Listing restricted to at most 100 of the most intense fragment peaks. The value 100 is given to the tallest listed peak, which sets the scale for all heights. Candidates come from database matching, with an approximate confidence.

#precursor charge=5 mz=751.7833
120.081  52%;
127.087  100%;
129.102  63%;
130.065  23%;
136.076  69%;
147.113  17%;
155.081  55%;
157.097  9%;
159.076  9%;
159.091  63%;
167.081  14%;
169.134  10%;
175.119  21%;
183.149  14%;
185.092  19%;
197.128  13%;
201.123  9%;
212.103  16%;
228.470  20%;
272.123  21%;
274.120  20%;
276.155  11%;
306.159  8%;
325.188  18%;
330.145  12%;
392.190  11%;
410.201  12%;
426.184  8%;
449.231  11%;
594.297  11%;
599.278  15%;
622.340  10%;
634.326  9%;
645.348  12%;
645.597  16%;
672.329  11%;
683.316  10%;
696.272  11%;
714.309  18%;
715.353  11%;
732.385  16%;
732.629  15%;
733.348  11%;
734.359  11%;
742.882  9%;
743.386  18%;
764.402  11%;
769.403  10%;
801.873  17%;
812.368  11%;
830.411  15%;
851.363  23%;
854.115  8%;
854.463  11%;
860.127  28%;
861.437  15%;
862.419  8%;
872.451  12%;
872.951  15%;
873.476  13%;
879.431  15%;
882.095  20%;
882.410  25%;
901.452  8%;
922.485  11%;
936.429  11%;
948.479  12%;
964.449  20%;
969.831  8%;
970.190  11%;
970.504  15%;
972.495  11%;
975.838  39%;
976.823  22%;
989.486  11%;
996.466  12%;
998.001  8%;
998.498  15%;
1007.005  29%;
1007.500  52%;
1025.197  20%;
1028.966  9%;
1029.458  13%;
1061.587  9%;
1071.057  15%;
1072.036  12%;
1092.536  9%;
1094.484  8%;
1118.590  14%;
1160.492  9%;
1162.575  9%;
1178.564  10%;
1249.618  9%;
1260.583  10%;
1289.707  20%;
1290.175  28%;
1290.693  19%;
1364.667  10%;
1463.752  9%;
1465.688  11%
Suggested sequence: GPPSASWFPSYPNLIKPTLVHTDATIIHDGHEEK (near certain, 99%)
Mods: none; Elemental formula: C172H256N44O51; Monoisotopic mass: 3753.8791 Da; Precursor mass error: +0.3 ppm; Matched intensity: 53%; Species: Homo sapiens; Observed mass: 3753.880 Da
Peak annotations:
imm. F	120.08
a2	127.09
y1-H2O	129.10
imm. Y	136.08
y1	147.11
b2	155.08
int. PS-CO	157.10
int. SA	159.08
imm. W	159.09
int. PS-H2O	167.08
int. PS	185.09
int. PN	212.10
int. SW	274.12
y2	276.16
int. PNL	325.19
b5-H2O	392.19
b5	410.20
y7++	426.18
y5	599.28
b7	683.32
y6	714.31
y13++	733.35
y14++	801.87
b8-H2O	812.37
y7	851.36
y23+++	860.13
y8	964.45
y26+++	975.84
b10-H2O	996.47
y18-H2O++	998.00
y18-NH3++	998.50
y18++	1007.01
y18++ 13C	1007.50
y19++	1071.06
y20-H2O++	1118.59
y10	1178.56
y11	1249.62
y13	1465.69

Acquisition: The sample was taken from Homo sapiens. Recorded for this sample: strain: HEK-293T; material: nuclear extract; extract: mNeonGreen-Trap immunoprecipitation. Peptides were produced with trypsin as the protease. Precursors were fragmented using HCD; instrument: Orbitrap Exploris 480.